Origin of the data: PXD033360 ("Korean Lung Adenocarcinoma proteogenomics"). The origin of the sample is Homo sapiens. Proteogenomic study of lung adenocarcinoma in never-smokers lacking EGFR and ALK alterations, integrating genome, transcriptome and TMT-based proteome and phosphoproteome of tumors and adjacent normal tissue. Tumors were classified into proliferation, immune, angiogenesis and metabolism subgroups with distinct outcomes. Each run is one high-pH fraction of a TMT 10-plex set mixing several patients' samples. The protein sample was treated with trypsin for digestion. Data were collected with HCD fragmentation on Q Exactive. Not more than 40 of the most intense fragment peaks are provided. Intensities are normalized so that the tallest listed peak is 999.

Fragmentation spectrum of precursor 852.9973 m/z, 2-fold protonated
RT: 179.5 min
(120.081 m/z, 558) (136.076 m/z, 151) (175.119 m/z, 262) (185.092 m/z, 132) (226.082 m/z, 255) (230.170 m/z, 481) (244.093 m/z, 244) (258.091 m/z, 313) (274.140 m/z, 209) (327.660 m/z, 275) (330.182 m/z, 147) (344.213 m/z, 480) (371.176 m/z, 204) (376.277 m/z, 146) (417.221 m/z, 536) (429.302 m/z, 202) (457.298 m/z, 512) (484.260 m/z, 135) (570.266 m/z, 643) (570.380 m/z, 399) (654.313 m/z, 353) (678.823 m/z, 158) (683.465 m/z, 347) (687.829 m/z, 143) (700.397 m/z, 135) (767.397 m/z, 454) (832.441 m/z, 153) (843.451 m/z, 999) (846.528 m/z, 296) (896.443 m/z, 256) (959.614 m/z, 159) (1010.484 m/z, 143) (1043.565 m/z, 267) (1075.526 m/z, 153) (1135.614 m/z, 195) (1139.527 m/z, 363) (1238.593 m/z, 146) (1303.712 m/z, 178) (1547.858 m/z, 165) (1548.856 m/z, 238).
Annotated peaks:
136.076 Y immonium
175.119 y1
230.170 whole tag
344.213 b1
417.221 y3
429.302 a2
457.298 b2
570.380 b3
683.465 b4
846.528 b5
959.614 b6
1135.614 y9
Best candidate: (+229.16)-NLILYLLTDQNR
Certainty: 99%
Mods: a TMT 6/10/11-plex tag on the N-terminus | Formula: C74[13C]4H130N19[15N]O22 | Monoisotopic mass: 1703.9773 Da | Error: +1.6 ppm | Matched intensity: 35% | Backbone bonds with an ion: 8 of 11 | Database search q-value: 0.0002 | From protein: PAN2-PAN3 deadenylation complex subunit PAN3 (PAN3, Q58A45) | Protein positions: 727-738 | Residues whose order the peaks leave open: L7-D9, Q10-N11